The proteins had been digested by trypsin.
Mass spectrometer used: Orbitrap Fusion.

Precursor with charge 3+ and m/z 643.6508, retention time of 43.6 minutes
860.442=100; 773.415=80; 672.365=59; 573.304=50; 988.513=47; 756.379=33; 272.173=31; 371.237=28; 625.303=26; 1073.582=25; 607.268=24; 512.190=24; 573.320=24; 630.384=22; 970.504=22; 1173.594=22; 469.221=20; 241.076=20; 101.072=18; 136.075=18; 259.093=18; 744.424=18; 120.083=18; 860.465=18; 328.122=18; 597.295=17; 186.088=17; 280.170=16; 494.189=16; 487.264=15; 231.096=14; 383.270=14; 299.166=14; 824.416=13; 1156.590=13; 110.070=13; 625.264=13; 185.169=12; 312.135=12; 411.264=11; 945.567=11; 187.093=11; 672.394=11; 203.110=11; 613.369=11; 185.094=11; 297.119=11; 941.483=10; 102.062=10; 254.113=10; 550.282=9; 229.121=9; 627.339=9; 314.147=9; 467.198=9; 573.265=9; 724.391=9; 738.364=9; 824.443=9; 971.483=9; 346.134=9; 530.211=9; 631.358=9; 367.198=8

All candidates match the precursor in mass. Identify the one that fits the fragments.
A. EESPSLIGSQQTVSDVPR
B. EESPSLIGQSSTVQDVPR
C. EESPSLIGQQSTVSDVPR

The answer is C. b and y ion matches: 9 for A, 7 for B and 11 for C.

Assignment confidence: 99%
Fragment matches:
ion	m/z
y2+	272.17
y3+	371.24
y5+	573.30
y6+	672.37
y7+	773.42
y8+	860.44
y9+	988.51
y11+	1173.59
b2+	259.09
b5+	530.21
b7+	756.38
y9-H2O+	970.50
y9-NH3+	971.48
y10-NH3++	550.28
b5-H2O+	512.19
b7-H2O+	738.36
a2+	231.10
SP internal	185.09
GQ internal	186.09
GQQ internal	314.15
PSLI internal	411.26
Imm-Q	101.07